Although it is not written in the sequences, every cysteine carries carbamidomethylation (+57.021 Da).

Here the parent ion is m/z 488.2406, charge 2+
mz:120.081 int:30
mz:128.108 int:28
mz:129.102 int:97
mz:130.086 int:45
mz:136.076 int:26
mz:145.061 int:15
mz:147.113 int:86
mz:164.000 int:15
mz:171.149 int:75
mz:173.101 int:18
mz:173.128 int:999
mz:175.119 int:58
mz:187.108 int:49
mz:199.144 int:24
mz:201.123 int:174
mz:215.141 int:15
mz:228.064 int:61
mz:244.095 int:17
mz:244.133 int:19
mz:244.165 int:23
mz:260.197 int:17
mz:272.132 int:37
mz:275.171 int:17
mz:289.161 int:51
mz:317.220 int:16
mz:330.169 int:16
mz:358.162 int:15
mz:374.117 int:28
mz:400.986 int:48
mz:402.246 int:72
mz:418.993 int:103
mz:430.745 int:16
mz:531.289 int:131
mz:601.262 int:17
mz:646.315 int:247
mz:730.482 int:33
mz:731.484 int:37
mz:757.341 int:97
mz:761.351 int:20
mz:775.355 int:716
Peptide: SIEDELNR, probability 0.98
Modifications: none | Chemical formula: C39H66N12O17 | Explained intensity: 73% | Cleavages seen: 6 of 7 | Neutral mass: 974.467 Da
Peak identities:
mz:120.081 int:30 ?
mz:128.108 int:28 ?
mz:129.102 int:97 ?
mz:130.086 int:45 ?
mz:136.076 int:26 ?
mz:145.061 int:15 ?
mz:147.113 int:86 ?
mz:164.000 int:15 ?
mz:171.149 int:75 ?
mz:173.101 int:18 ?
mz:173.128 int:999 a(2)
mz:175.119 int:58 y(1)
mz:187.108 int:49 ?
mz:199.144 int:24 ?
mz:201.123 int:174 b(2)
mz:215.141 int:15 ?
mz:228.064 int:61 ?
mz:244.095 int:17 ?
mz:244.133 int:19 ?
mz:244.165 int:23 ?
mz:260.197 int:17 ?
mz:272.132 int:37 y(2)-NH3
mz:275.171 int:17 ?
mz:289.161 int:51 y(2)
mz:317.220 int:16 ?
mz:330.169 int:16 b(3)
mz:358.162 int:15 IED internal
mz:374.117 int:28 EDE internal
mz:400.986 int:48 ?
mz:402.246 int:72 y(3)
mz:418.993 int:103 ?
mz:430.745 int:16 ?
mz:531.289 int:131 y(4)
mz:601.262 int:17 ?
mz:646.315 int:247 y(5)
mz:730.482 int:33 ?
mz:731.484 int:37 ?
mz:757.341 int:97 y(6)-H2O
mz:761.351 int:20 ?
mz:775.355 int:716 y(6)

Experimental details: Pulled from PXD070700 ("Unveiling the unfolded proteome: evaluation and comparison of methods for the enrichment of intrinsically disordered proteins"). This one is from Homo sapiens. Sample details: strain: MDA-MB-231; material: cells; health: breast adenocarcinoma; medium: DMEM with 10% fetal bovine serum; extract: perchloric acid extraction (5%). The proteins underwent trypsin digestion. Instrument: Orbitrap Exploris 240, HCD.